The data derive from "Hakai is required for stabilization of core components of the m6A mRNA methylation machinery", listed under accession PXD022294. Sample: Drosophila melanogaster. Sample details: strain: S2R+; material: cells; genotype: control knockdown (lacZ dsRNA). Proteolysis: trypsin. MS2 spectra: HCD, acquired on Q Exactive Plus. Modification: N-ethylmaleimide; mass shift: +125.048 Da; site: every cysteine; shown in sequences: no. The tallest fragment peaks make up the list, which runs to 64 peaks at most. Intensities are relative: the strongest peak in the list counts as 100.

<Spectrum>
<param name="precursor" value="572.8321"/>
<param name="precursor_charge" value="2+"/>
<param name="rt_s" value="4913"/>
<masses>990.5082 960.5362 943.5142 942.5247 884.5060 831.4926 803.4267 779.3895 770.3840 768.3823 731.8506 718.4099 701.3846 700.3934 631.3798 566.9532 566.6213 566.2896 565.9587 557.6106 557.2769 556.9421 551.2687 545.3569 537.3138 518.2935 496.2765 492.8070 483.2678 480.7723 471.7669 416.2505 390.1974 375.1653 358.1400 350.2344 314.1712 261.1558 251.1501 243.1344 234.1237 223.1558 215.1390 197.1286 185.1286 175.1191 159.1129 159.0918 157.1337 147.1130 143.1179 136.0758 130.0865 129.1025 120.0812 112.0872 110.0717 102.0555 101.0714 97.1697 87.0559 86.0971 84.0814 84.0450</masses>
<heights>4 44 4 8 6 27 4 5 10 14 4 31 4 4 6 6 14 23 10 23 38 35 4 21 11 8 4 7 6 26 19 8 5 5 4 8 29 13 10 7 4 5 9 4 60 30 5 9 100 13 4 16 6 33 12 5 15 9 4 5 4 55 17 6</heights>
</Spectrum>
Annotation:
- y1 +K, 147.1130
- y2 +N, 261.1558
- y3 +E, 390.1974
- y4 +K, 518.2935
- y5 +L, 631.3798
- y6 +S, 718.4099
- y7 +L, 831.4926
- y7++, 416.2505
- y8 +E, 960.5362
- y8++, 480.7723
- y9++ +I, 537.3138
- b2 +AI, 185.1286
- b3 +E, 314.1712
- b8, 884.5060
- y1-H2O, 129.1025
- y1-NH3, 130.0865
- y6-H2O, 700.3934
- y6-NH3, 701.3846
- y8-H2O, 942.5247
- y8-NH3, 943.5142
- y8-H2O++, 471.7669
- b5-H2O, 496.2765
- a2, 157.1337
- internal IE-CO, 215.1390
- internal IE, 243.1344
- immonium E-H2O, 84.0450
- immonium K-NH3, 84.0814
- immonium L/I, 86.0971
- immonium N, 87.0559
- immonium E, 102.0555
Sequences that fit:
1. AIELSLKENK [very strong, 99%]
PTMs: none
Formula: C50H89N13O17
Error: -0.3 ppm
Explained intensity: 61%
Bond coverage: 9 of 9
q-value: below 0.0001
Protein match: Jak pathway signal transduction adaptor molecule (Stam, Q9XTL2)
Protein positions: 181-190
Taxon: Drosophila melanogaster
Measured neutral mass: 1143.650 Da
Residues the ladder does not order: none